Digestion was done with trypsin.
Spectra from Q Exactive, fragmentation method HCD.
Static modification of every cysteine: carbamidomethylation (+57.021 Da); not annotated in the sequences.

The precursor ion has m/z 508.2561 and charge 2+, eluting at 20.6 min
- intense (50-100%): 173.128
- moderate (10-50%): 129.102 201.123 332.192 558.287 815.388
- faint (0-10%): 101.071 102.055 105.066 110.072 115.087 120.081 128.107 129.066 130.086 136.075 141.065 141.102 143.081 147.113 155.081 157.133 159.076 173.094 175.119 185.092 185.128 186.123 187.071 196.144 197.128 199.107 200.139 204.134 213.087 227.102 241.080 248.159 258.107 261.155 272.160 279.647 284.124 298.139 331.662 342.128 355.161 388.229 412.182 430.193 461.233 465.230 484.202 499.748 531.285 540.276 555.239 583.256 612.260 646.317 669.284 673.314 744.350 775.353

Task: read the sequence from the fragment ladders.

The precursor's neutral mass is 1014.498 Da, given m/z 508.2561 and charge 2+.

y series, C-terminal residue first, counted from water plus a proton (19.018):
y1 147.113: +128.095 = K
y2 204.134: +57.021 = G
y3 261.155: +57.021 = G
y4 332.192: +71.037 = A
y5 461.233: +129.041 = E
y6 558.287: +97.054 = P
y7 673.314: +115.027 = D
y8 744.350: +71.036 = A
y9 815.388: +71.038 = A
Final y -> MH+: 200.12 = possibly L/I + S, or T + V

b series, N-terminal residue first, counted from a proton (1.007):
b2 201.123: +200.116 = possibly L/I + S, or T + V
b3 272.160: +71.037 = A

Reading, N- to C-terminus: <200.116>AADPEAGGK (unresolved stretches are given as masses).

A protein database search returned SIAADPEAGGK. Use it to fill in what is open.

- SI: calculated 200.116, observed 200.116
Total: 1014.498 Da calculated, 1014.498 Da from the precursor.

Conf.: secure, 99%
Matched peaks: int. AG-CO (101.071), imm. E (102.055), int. AA-CO (115.087), int. AG (129.066), y(1)-H2O (129.102), y(1)-NH3 (130.086), int. AA (143.081), y(1) (147.113), int. IA-CO (157.133), int. AD-CO (159.076), a(2) (173.128), int. DP-CO (185.092), int. IA (185.128), y(2)-H2O (186.123), int. AD (187.071), int. PE-CO (199.107), b(2) (201.123), y(2) (204.134), int. DP (213.087), int. PE (227.102), int. AAD (258.107), y(3) (261.155), b(3) (272.160), y(6)^2 (279.647), int. ADP (284.124), int. PEA (298.139), y(4) (332.192), int. DPE (342.128), int. AADP (355.161), int. PEAGG (412.182), y(5) (461.233), y(6)-H2O (540.276), y(6) (558.287), y(7) (673.314), y(8) (744.350), y(9) (815.388)